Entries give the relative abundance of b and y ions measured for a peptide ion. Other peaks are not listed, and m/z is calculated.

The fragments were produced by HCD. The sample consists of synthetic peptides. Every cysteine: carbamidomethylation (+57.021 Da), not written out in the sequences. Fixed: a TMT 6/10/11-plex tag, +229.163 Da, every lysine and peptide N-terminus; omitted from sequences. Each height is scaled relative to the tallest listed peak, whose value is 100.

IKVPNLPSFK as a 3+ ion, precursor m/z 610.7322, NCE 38
343.2543=7% = b1
350.7597=23% = b2++
354.2181=12% = y4++
376.2757=16% = y1
400.2939=39% = b3++
448.8203=1% = b4++
505.8418=100% = b5++
516.3080=1% = y7++
523.3442=15% = y2
562.3838=43% = b6++
610.3762=51% = y3
610.9102=6% = b7++
654.4262=4% = b8++
700.5121=10% = b2
707.4290=93% = y4
744.4711=9% = y9++
799.5806=11% = b3
820.5130=8% = y5
934.5559=2% = y6
1010.6763=9% = b5
1031.6086=18% = y7
1123.7604=5% = b6
1130.6771=2% = y8

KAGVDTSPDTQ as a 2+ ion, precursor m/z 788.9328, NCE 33
147.0764=12% = y1
248.1241=21% = y2
363.1510=1% = y3
460.2038=50% = y4
465.2946=70% = b5++
515.8185=13% = b6++
547.2358=6% = y5
559.3345=42% = b7++
587.4281=9% = b1
607.8609=3% = b8++
648.2835=2% = y6
658.4652=4% = b2
665.3744=100% = b9++
715.8982=41% = b10++
814.5551=6% = b4
929.5820=16% = b5
1030.6298=9% = b6
1117.6617=29% = b7
1329.7415=7% = b9
1430.7892=2% = b10

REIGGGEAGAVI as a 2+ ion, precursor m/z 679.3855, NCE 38
132.1019=4% = y1
231.1703=11% = y2
386.2713=2% = b1
400.2348=2% = b6++
464.7561=21% = b7++
500.2747=17% = b8++
528.7854=100% = b9++
564.3040=78% = b10++
613.8382=14% = b11++
799.4623=1% = b6
928.5049=5% = b7
999.5421=2% = b8
1056.5636=9% = b9
1127.6007=14% = b10
1226.6691=1% = b11

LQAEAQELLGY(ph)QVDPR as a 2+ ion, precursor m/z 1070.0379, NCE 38
175.1190=13% = y1
272.1717=100% = y2
343.2543=7% = b1
471.3128=8% = b2
542.3500=4% = b3
671.3926=7% = b4
742.4297=4% = b5
870.4882=3% = b6
999.5308=6% = b7
1112.6149=4% = b8
1225.6990=2% = b9
1282.7205=1% = b10

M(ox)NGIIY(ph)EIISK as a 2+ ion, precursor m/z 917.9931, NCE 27
376.2757=70% = y1
377.2056=31% = b1
463.3078=100% = y2
491.2485=20% = b2
548.2700=15% = b3
576.3918=34% = y3
661.3541=34% = b4
689.4759=18% = y4
774.4381=25% = b5
818.5185=12% = y5
1017.4678=7% = b6
1061.5481=22% = y6
1146.5104=10% = b7
1174.6322=29% = y7
1259.5945=20% = b8
1344.7378=14% = y9
1372.6785=30% = b9
1458.7806=17% = y10

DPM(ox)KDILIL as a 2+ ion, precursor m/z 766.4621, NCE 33
245.1860=3% = y2
345.1971=76% = b1
473.7752=3% = b4++
531.2887=57% = b5++
587.8307=40% = b6++
589.2853=1% = b3
594.3672=2% = y8++
644.3728=100% = b7++
700.9148=72% = b8++
943.6389=2% = y6
1061.5702=1% = b5
1187.7271=12% = y8

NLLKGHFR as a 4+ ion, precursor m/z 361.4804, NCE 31
175.1190=25% = y1
230.1268=16% = y3++
258.6375=7% = y4++
291.8467=3% = y5+++
322.1874=31% = y2
344.2131=89% = b1
367.2361=1% = y7+++
437.2664=100% = y5++
457.2972=95% = b2
459.2463=13% = y3
464.3232=18% = b4++
492.8340=21% = b5++
493.8085=17% = y6++
516.2678=35% = y4
550.3505=2% = y7++
570.3813=4% = b3

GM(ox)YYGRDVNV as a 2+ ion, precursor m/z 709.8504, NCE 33
118.0863=2% = y1
232.1292=56% = y2
287.1917=38% = b1
434.2271=16% = b2
487.2418=33% = b6++
544.7552=100% = b7++
594.2895=25% = b8++
597.2904=31% = b3
602.3256=4% = y5
651.3109=71% = b9++
659.3471=27% = y6
760.3537=38% = b4
817.3752=11% = b5
822.4105=22% = y7
985.4738=27% = y8

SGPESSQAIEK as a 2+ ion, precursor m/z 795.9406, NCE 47
317.2022=83% = b1
374.2237=73% = b2
376.2757=100% = y1
471.2765=8% = b3
505.3183=59% = y2
600.3190=65% = b4
618.4024=27% = y3
687.3511=39% = b5
689.4395=20% = y4
774.3831=27% = b6
817.4981=4% = y5
902.4417=48% = b7
904.5301=4% = y6
973.4788=26% = b8
991.5621=6% = y7

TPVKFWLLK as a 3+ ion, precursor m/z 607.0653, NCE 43
331.2179=100% = b1
376.2757=85% = y1
428.2707=2% = b2
442.8021=30% = b4++
489.3598=71% = y2
516.3363=31% = b5++
527.3391=13% = b3
602.4438=50% = y3
609.3760=33% = b6++
646.9284=15% = y6++
665.9180=24% = b7++
696.4626=4% = y7++
722.4600=8% = b8++
744.9890=76% = y8++
788.5232=37% = y4
884.5970=4% = b4
935.5916=23% = y5
1031.6654=4% = b5
1217.7446=2% = b6
1330.8287=5% = b7

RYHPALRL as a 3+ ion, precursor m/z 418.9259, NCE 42
132.1019=15% = y1
193.6393=55% = b1++
275.1710=5% = b2++
285.1921=20% = y5++
288.2030=38% = y2
343.7004=67% = b3++
386.2713=25% = b1
392.2268=52% = b4++
401.2871=27% = y3
427.7454=77% = b5++
472.3242=92% = y4
484.2874=15% = b6++
549.3347=25% = b2
569.3770=100% = y5
686.3936=20% = b3
706.4359=8% = y6
869.4992=8% = y7

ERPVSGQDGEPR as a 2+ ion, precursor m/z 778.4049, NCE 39
175.1190=17% = y1
272.1717=100% = y2
458.2358=45% = y4
515.3139=9% = b2
549.7907=15% = b8++
642.8227=6% = b10++
1041.4960=15% = y10
1098.5741=28% = b8
1284.6382=24% = b10

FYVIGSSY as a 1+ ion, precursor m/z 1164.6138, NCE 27
269.1132=1% = y2
377.2386=28% = b1
526.2507=4% = y5
540.3019=52% = b2
625.3192=1% = y6
639.3704=100% = b3
752.4544=67% = b4
788.3825=2% = y7
809.4759=22% = b5
896.5079=18% = b6
983.5400=8% = b7

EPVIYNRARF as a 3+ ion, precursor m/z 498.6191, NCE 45
166.0863=3% = y1
275.1664=1% = y4++
322.1874=4% = y2
332.1879=1% = y5++
359.2128=100% = b1
393.2245=7% = y3
413.7196=1% = y6++
456.2656=46% = b2
551.3163=2% = b7++
555.3340=42% = b3
568.3222=9% = y9++
668.4180=6% = b4
826.4318=1% = y6
831.4814=3% = b5